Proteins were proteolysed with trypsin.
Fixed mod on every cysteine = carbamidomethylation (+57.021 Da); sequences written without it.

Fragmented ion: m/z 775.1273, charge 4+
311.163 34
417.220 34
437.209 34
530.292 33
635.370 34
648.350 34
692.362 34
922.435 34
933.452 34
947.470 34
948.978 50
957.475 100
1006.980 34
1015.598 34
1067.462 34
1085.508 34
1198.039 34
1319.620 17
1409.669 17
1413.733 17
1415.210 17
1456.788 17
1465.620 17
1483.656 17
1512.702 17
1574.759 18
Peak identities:
417.22  y3 +NQR
530.29  y4 +L
922.44  y7 +TCM
1085.51  y8 +Y
947.47  y16++
957.48  b18++
1006.98  b19++ +V
1067.46  y8-H2O
1198.04  y21-H2O++
1456.79  b13-H2O
948.98  b18-NH3++
Proposed sequence: KAADWLFSADVNRPPGSTVYTCMLNQR [0.60]
Observed mass: 3096.480 Da